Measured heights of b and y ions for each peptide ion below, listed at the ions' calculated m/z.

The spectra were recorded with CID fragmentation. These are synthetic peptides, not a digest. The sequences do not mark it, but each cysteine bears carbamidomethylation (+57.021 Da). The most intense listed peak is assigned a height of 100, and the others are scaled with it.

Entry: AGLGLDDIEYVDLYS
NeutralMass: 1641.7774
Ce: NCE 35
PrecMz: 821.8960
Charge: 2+
mz: [269.113, 412.255, 497.224, 596.293, 642.309, 755.393, 759.356, 884.436, 888.399, 1047.499, 1146.568, 1231.536, 1261.595, 1374.679]
intensity: [9, 2, 30, 5, 2, 14, 14, 19, 8, 12, 100, 2, 22, 58]
ion: ["y2", "b5", "y4", "y5", "b7", "b8", "y6", "b9", "y7", "b10", "b11", "y10", "b12", "b13"]

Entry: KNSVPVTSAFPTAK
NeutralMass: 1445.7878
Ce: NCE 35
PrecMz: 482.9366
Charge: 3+
mz: [147.113, 208.629, 215.126, 263.653, 282.163, 313.187, 317.682, 319.198, 330.177, 361.198, 363.711, 407.227, 411.721, 416.250, 429.246, 442.745, 461.256, 509.782, 516.280, 526.298, 559.316, 563.319, 564.806, 602.832, 615.330, 625.367, 634.356, 650.848, 659.854, 721.388, 726.414, 813.446, 822.436, 884.484]
intensity: [2, 2, 1, 6, 7, 28, 4, 3, 1, 35, 44, 36, 90, 35, 30, 62, 14, 32, 24, 8, 3, 100, 32, 5, 3, 46, 35, 5, 3, 34, 16, 2, 23, 2]
ion: ["y1", "y4^2+", "b4^2+", "b5^2+", "y5^2+", "b6^2+", "y6^2+", "y3", "b3", "y7^2+", "b7^2+", "b8^2+", "y8^2+", "y4", "b4", "b9^2+", "y9^2+", "y10^2+", "b10^2+", "b5", "y11^2+", "y5", "b11^2+", "y12^2+", "b12^2+", "b6", "y6", "b13^2+", "y13^2+", "y7", "b7", "b8", "y8", "b9"]

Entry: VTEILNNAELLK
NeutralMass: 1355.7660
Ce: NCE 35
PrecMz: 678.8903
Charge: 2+
mz: [201.123, 260.197, 330.166, 344.205, 373.281, 443.250, 457.769, 502.324, 514.311, 556.334, 573.361, 578.832, 629.356, 670.377, 687.404, 784.420, 801.446, 855.457, 914.531, 984.500, 1027.615, 1097.584, 1156.657, 1210.668, 1257.705]
intensity: [3, 9, 14, 7, 15, 25, 5, 19, 2, 23, 15, 21, 10, 3, 21, 7, 100, 6, 88, 8, 29, 9, 22, 24, 1]
ion: ["b2", "y2", "b3", "y6^2+", "y3", "b4", "y8^2+", "y4", "y9^2+", "b5", "y5", "y10^2+", "y11^2+", "b6", "y6", "b7", "y7", "b8", "y8", "b9", "y9", "b10", "y10", "b11", "y11"]